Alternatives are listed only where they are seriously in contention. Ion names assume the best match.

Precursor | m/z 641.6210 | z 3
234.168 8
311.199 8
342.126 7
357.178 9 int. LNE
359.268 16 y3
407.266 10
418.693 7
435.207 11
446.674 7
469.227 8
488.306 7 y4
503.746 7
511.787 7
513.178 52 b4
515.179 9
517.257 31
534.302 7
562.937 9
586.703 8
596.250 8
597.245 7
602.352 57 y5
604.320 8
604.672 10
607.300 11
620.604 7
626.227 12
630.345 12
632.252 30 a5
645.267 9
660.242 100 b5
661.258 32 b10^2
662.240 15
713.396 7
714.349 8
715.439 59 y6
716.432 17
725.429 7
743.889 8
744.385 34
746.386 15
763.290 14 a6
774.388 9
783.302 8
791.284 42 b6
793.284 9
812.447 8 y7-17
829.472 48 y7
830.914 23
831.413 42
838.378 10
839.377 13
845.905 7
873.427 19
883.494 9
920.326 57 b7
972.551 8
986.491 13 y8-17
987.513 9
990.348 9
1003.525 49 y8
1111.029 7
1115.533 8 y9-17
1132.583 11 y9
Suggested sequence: (+27.99)-HMSEFMEC(+71.04)NLNELVK, probability 55%; else HMS(+27.99)EFMEC(+71.04)NLNELVK, probability 25%; else something unlisted, probability 20%
The fragments leave the site open.

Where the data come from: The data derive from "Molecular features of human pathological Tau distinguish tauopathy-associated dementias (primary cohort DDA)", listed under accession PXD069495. organism=Homo sapiens. Cortex homogenised, sarkosyl-insoluble fraction isolated by ultracentrifugation, FASP trypsin digestion with acrylamide alkylation, C18 desalting; nanoElute C18 90 min gradient on timsTOF Pro in DDA-PASEF mode. Sample details: material: cerebral cortex; clinical group: chronic traumatic encephalopathy; extract: sarkosyl-insoluble fraction. The digest was prepared with trypsin. The experiment used timsTOF Pro as its mass spectrometer.